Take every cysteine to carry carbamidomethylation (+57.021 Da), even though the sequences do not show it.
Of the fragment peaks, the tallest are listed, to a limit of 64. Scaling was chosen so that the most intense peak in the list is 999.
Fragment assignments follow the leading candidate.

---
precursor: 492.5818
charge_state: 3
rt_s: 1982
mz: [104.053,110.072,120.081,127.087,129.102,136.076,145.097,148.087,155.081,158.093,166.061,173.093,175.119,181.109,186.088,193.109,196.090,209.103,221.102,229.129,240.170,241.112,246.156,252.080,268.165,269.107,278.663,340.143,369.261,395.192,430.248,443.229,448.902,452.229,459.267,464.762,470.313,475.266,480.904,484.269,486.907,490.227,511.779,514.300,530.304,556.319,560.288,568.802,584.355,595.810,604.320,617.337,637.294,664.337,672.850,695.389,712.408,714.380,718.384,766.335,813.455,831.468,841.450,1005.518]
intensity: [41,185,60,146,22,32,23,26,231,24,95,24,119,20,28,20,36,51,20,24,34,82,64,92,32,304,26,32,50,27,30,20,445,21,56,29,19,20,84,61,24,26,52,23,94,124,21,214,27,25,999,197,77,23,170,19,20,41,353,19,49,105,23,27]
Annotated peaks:
- M immonium, 104.05
- H immonium, 110.07
- F immonium, 120.08
- int. PG-CO, 127.09
- Y immonium, 136.08
- int. PG, 155.08
- y(1)-NH3, 158.09
- y(1), 175.12
- int. HA-CO, 181.11
- int. AN, 186.09
- int. HA, 209.10
- y(2)-NH3, 229.13
- a(2), 241.11
- y(2), 246.16
- b(2), 269.11
- y(6)++, 278.66
- b(3), 340.14
- y(8)++, 430.25
- y(12)+++, 448.90
- y(5), 459.27
- precursor-NH3+++, 486.91
- y(9)++, 511.78
- y(6), 556.32
- y(10)-NH3++, 560.29
- y(10)++, 568.80
- y(11)-NH3++, 595.81
- y(11)++, 604.32
- y(12)-NH3++, 664.34
- y(12)++, 672.85
- y(7)-NH3, 695.39
- y(9)-NH3, 1005.52
Proposed peptide: MHANYFRPGGVAR (prob. 99%)
Theoretical neutral mass: 1474.7252 Da
Backbone bonds with an ion: 9 of 12
Precursor neutral mass: 1474.724 Da

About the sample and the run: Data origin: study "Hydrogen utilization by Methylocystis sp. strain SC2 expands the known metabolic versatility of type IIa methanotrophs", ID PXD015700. Sample species: Methylocystis hydrogenophila. Peptides were generated by digestion with trypsin. Measurements were performed with Q Exactive as the instrument.